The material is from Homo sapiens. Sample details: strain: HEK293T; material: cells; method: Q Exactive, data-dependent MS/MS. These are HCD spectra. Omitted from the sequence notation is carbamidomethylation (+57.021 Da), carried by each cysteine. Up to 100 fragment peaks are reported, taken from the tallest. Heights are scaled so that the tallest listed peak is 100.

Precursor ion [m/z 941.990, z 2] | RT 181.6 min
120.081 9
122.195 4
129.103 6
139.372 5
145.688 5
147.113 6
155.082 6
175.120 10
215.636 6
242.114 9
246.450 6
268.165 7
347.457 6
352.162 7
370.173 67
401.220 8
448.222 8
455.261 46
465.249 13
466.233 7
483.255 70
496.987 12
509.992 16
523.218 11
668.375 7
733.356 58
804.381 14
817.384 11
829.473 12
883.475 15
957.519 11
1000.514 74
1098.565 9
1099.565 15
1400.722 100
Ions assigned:
147.113,y1
523.218,y4
733.356,y6
1000.514,y9
1400.722,y13
155.082,b2
242.114,b3
370.173,b4
483.255,b5
883.475,b9
129.103,y1-H2O
352.162,b4-H2O
465.249,b5-H2O
466.233,b5-NH3
455.261,a5
268.165,LPG internal
401.220,PGFV internal
120.081,immonium F
Possible sequences:
  PGSQLPGFVPVAPICTDK, 0.99
Mods: only the fixed ones
Molecular formula: C85H135N21O25S
Intensity explained: 77%
From protein: Putative protein-lysine deacylase ABHD14B (ABHD14B, Q96IU4)
Species: Homo sapiens
Measured neutral mass: 1881.965 Da
Order taken from the database: P1-G2, P6-V9, P10-A12, P13-I14, C15-D17